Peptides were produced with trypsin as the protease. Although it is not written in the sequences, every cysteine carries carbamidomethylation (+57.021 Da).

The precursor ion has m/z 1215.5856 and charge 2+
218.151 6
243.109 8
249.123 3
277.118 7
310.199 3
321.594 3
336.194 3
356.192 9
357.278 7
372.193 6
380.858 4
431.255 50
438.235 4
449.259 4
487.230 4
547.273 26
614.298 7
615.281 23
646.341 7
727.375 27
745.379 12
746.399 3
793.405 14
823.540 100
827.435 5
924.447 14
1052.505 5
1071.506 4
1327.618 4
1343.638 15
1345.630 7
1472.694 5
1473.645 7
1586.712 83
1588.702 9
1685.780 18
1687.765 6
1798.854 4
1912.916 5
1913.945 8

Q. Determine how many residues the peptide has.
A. It has 20 residues.

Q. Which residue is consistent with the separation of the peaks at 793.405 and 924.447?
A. The step is 131.042; methionine (M) has residue mass 131.040 and matches it.

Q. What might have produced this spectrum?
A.
* EFLQNLVNEQYQMFVDDVAK: 99%

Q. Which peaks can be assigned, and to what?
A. [(1586.712, "y13"), (727.375, "b6-H2O"), (547.273, "y5"), (615.281, "b5-NH3"), (1685.780, "y14"), (1343.638, "y11"), (924.447, "y8"), (793.405, "y7"), (745.379, "b6"), (356.192, "internal-LQN"), (243.109, "internal-QN"), (614.298, "b5-H2O"), (646.341, "y6"), (277.118, "b2"), (372.193, "b3-H2O"), (218.151, "y2"), (1052.505, "y9"), (827.435, "b7-NH3"), (1912.916, "y16"), (1472.694, "y12"), (1798.854, "y15"), (249.123, "a2")]

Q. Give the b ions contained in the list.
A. b2 and b6.

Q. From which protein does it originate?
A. Endopeptidase IV (B0X56_00860, A0ABD6QYZ3, Helicobacter pylori), residues 188 to 207; number of other genes with the same peptide: 2.